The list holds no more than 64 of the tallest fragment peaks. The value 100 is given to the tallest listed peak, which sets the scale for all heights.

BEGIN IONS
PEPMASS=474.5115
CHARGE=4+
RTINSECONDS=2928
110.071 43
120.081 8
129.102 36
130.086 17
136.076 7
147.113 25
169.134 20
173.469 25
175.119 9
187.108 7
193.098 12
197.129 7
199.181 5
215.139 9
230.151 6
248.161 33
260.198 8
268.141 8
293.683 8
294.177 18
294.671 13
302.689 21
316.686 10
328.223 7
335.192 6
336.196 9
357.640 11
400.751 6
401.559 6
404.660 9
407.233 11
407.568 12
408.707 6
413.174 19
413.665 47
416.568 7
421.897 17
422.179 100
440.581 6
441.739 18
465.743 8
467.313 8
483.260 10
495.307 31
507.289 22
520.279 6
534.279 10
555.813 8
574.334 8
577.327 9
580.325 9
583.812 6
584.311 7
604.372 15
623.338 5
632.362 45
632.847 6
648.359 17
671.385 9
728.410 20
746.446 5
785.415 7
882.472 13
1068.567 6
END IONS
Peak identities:
ion	m/z
y1	147.113
y2	248.161
y3	335.192
y5	577.327
y6	648.359
y7	785.415
y8	882.472
y8++	441.739
y10++	534.279
y11++	583.812
y12+++	421.897
b4	495.307
b5	632.362
b5++	316.686
b9++	507.289
b10++	555.813
b11+++	416.568
b13+++	483.260
y1-H2O	129.102
y1-NH3	130.086
y2-H2O	230.151
y12-H2O++	623.338
b2-NH3	268.141
a4	467.313
a5	604.372
imm. H	110.071
y11++ M+1	584.311
Peptide candidates: {"QRPLHPVANPHAEISTK": 0.99}
Formula: C83H135N27O24
Share of listed intensity explained: 46%
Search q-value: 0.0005
Source protein: Cell growth-regulating nucleolar protein (LYAR, Q9NX58)
Position in protein: 152-168
Species: Homo sapiens
Peptide ends: one end was not made by the enzyme

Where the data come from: In terms of species, the sample is from Homo sapiens. Experimental condition: material: immortalized podocytes, streptavidin pulldown; treatment: BioID bait Rac1; genotype: wild type. Cleaved with trypsin. The mass spectrometer used for acquisition was Orbitrap Fusion.